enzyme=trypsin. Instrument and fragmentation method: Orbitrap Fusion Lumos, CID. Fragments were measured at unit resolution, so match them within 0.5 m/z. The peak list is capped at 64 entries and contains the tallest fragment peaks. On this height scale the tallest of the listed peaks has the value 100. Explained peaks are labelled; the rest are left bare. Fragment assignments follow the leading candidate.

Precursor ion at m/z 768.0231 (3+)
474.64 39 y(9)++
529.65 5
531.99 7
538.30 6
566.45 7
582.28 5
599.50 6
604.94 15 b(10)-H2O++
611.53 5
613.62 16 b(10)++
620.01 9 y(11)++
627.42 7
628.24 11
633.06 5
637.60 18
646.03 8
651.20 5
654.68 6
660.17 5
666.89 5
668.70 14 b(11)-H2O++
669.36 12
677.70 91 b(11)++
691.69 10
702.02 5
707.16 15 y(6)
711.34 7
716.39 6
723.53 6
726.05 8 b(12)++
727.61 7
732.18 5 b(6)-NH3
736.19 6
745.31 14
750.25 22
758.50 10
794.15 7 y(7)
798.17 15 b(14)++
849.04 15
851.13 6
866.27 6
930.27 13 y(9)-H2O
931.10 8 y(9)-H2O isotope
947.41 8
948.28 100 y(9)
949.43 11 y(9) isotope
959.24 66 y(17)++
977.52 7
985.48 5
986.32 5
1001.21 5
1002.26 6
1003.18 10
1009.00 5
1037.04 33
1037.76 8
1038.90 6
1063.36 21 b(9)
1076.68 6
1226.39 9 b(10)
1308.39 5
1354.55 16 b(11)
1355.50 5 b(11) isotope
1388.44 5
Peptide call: GVC[+125.0477]VHQNAEYQPGSPVYSNK
Reliability: fairly high, 90%
Other candidates: none found
Modified residues: N-ethylmaleimide on C3
Theoretical neutral mass: 2301.0484 Da
Matched intensity: 57%
Bonds covered: 7 of 19
Stretches of unproven order: G1-C3, V4-E9, P15-K20